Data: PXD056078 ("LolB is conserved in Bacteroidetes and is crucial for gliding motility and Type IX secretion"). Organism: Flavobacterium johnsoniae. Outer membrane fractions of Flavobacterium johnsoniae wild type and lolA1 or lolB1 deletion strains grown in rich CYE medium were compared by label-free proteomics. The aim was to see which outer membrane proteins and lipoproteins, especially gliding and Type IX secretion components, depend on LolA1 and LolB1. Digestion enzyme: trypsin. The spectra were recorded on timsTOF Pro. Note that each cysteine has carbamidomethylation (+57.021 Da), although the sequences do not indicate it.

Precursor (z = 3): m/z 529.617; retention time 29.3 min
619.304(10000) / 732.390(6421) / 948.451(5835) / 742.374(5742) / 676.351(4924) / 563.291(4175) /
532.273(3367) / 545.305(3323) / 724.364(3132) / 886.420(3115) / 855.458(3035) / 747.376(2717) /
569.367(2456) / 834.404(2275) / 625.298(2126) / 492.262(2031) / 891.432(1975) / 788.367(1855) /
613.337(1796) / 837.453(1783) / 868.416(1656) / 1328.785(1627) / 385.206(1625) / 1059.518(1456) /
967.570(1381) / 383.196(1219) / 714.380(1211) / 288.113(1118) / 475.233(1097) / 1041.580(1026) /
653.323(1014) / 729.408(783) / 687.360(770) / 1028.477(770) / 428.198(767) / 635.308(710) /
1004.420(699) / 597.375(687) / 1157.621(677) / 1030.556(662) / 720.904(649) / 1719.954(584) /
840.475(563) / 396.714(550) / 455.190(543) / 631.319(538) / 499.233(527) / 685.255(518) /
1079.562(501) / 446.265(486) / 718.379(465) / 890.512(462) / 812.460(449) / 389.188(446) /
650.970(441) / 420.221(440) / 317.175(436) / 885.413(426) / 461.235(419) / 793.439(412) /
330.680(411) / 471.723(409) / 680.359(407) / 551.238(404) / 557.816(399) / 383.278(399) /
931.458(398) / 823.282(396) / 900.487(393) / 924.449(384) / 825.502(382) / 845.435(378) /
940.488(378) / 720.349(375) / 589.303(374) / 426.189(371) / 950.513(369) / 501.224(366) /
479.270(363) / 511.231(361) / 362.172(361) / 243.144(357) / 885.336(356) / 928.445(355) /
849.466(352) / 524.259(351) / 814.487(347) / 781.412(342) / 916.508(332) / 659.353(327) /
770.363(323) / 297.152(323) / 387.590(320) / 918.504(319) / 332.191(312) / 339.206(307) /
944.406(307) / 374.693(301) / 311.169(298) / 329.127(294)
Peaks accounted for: 619.30 = y6, 732.39 = y7, 742.37 = b7, 676.35 = b13-H2O++, 532.27 = y5, 724.36 = b7-H2O, 855.46 = b8, 837.45 = b8-H2O, 714.38 = y7-H2O, 653.32 = b6-H2O, 729.41 = y14++, 1030.56 = y10, 461.24 = y4, 916.51 = y9, 332.19 = y3
Possible sequences:
  EEGIKNALLSAENAK | firm, 99%
Modifications: none
Monoisotopic mass: 1585.8312 Da
Bond coverage: 9 of 14
Protein: ATP synthase subunit b (atpF, A5FL32)
Protein positions: 43-57
Protein's organism: Flavobacterium johnsoniae
Observed mass: 1585.829 Da